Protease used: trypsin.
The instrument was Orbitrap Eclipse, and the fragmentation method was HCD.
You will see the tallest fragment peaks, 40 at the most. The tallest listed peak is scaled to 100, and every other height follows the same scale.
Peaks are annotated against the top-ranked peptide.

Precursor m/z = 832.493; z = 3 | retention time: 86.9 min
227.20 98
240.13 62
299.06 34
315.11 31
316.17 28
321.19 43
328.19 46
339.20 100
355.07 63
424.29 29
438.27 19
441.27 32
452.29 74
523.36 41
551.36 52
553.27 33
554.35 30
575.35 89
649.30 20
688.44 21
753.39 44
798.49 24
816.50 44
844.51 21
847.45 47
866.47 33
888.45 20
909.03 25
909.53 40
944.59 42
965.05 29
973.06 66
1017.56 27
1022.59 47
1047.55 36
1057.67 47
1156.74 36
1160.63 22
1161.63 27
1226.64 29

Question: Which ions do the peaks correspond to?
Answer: y5 (575.35) | y6 +I (688.44) | y7 +Q (816.50) | y8 +K (944.59) | y9 +L (1057.67) | y10 +V (1156.74) | y15²⁺ (844.51) | y16²⁺ +E (909.03) | y17²⁺ +Q (973.06) | y18²⁺ +V (1022.59) | b2 +(pyro)-QK (240.13) | b3 +V (339.20) | b4 +L (452.29) | b5 +V (551.36) | b11 (1226.64) | b3-H2O (321.19) | a4 (424.29) | a5 (523.36) | internal PAF (316.17) | y16²⁺ 13C (909.53)

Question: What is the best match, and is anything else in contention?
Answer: (pyro)-QKVLVQEAAEFLVLKQIPAFIK, confident

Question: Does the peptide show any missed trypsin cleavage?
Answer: Yes; the enzyme missed 2, after K2 and K15.

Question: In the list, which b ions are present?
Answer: b2, b3, b4, b5 and b11.